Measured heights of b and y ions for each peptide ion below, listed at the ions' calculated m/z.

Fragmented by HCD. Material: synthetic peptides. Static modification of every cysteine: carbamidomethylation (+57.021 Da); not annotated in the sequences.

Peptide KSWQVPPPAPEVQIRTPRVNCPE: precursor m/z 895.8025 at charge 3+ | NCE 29
```text
148.060;0.01 <y1>
216.134;0.01 <b2>
245.113;0.01 <y2>
530.272;0.02 <b4>
629.341;0.23 <b5>
726.393;0.01 <b6>
734.888;0.02 <y12 2+>
823.446;0.01 <b7>
847.936;0.02 <y14 2+>
871.409;0.01 <y7>
907.999;0.01 <b16 2+>
931.981;0.04 <y16 2+>
980.507;0.12 <y17 2+>
1029.033;1.00 <y18 2+>
1078.568;0.08 <y19 2+>
1142.597;0.03 <y20 2+>
1235.637;0.01 <y21 2+>
1279.153;0.02 <y22 2+>
```

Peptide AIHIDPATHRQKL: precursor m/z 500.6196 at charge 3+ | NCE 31
```text
132.102;0.03 <y1>
185.128;0.05 <b2>
260.197;0.02 <y2>
322.187;0.28 <b3>
324.179;0.03 <b6 2+>
341.211;0.05 <y5 2+>
359.698;0.01 <b7 2+>
391.735;0.07 <y6 2+>
427.254;0.04 <y7 2+>
435.271;0.04 <b4>
475.780;1.00 <y8 2+>
533.294;0.18 <y9 2+>
544.357;0.05 <y4>
550.298;0.28 <b5>
556.802;0.01 <b10 2+>
589.836;0.30 <y10 2+>
620.831;0.01 <b11 2+>
647.351;0.02 <b6>
658.365;0.42 <y11 2+>
681.415;0.10 <y5>
684.878;0.02 <b12 2+>
718.388;0.02 <b7>
782.463;0.08 <y6>
819.436;0.03 <b8>
853.500;0.02 <y7>
950.553;0.08 <y8>
1065.580;0.04 <y9>
```

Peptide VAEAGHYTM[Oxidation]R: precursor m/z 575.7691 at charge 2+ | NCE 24
```text
171.113;0.38 <b2>
175.119;0.06 <y1>
300.155;0.35 <b3>
362.166;0.14 <y5 2+>
371.193;0.24 <b4>
390.677;0.14 <y6 2+>
423.202;0.25 <y3>
426.195;0.61 <y7 2+>
490.716;1.00 <y8 2+>
526.235;0.93 <y9 2+>
565.273;0.30 <b6>
586.265;0.48 <y4>
723.324;0.34 <y5>
728.336;0.13 <b7>
780.346;0.72 <y6>
851.383;0.31 <y7>
976.419;0.07 <b9>
980.425;0.29 <y8>
```

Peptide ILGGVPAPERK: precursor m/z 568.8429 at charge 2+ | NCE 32
```text
147.113;0.02 <y1>
227.175;0.12 <b2>
284.197;0.02 <b3>
303.214;0.02 <y2>
341.218;0.10 <b4>
349.203;0.10 <y6 2+>
398.737;0.01 <y7 2+>
440.287;0.05 <b5>
455.759;0.03 <y9 2+>
512.301;0.04 <y10 2+>
529.309;0.06 <y4>
600.346;0.03 <y5>
697.399;1.00 <y6>
796.468;0.02 <y7>
853.489;0.03 <y8>
910.510;0.33 <y9>
1023.595;0.04 <y10>
```